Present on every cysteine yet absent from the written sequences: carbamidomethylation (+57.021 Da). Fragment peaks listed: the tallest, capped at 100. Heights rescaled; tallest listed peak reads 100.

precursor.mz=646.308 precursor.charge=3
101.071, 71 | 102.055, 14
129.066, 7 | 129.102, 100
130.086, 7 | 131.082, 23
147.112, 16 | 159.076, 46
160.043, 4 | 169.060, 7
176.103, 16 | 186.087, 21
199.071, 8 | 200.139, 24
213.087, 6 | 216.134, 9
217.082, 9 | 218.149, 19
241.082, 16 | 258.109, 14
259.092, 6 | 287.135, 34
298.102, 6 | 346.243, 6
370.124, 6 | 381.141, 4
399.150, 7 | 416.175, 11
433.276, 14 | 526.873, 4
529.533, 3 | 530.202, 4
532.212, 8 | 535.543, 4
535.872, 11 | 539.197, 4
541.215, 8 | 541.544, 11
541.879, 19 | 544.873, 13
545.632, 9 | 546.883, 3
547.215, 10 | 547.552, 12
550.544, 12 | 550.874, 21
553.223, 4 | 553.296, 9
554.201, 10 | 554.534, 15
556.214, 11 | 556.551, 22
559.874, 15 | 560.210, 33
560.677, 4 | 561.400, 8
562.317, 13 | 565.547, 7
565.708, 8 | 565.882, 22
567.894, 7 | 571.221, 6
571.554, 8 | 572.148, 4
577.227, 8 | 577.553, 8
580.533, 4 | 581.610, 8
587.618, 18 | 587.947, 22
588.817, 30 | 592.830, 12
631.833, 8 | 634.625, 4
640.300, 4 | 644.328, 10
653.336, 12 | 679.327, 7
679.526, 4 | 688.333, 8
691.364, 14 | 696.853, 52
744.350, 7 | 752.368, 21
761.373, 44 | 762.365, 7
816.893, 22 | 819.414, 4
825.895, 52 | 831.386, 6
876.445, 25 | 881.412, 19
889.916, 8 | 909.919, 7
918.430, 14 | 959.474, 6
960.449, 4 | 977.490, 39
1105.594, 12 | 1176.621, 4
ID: TGQEESEAKTGQEESKAK
Certainty: 99%
Bond coverage: 17 of 17; Protein's organism: Homo sapiens; Observed mass: 1935.902 Da; Order not shown by the fragments: none
Peak annotations: y1 +K (147.112); y2 +A (218.149); y3 +K (346.243); y4 +S (433.276); y5 +E (562.317); y6 +E (691.364); y7 +Q (819.414); y8 +G (876.445); y9 +T (977.490); y10 +K (1105.594); y10²⁺ (553.296); y11 +A (1176.621); y11²⁺ (588.817); y12²⁺ +E (653.336); y13²⁺ +S (696.853); y14²⁺ +E (761.373); y15²⁺ +E (825.895); y16²⁺ +Q (889.916); y17²⁺ +G (918.430); b2 +TG (159.076); b3 +Q (287.135); b4 +E (416.175); y1-H2O (129.102); y1-NH3 (130.086); y2-H2O (200.139); y9-H2O (959.474); y9-NH3 (960.449); y12-H2O²⁺ (644.328); y13-NH3²⁺ (688.333); y14-H2O²⁺ (752.368); y15-H2O²⁺ (816.893); y16-NH3²⁺ (881.412); y17-NH3²⁺ (909.919); b4-NH3 (399.150); a2 (131.082); parent-H2O³⁺ (640.300); int. GQ (186.087); int. ES-H2O (199.071); int. SK (216.134); int. ES (217.082); int. EE-H2O (241.082); int. QE (258.109); int. EE (259.092); imm(Q) (101.071); imm(E) (102.055)

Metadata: Taxon: Homo sapiens. Recorded for this sample: material: ejaculated spermatozoa. Protein cleavage by trypsin. Fragmentation mode: HCD.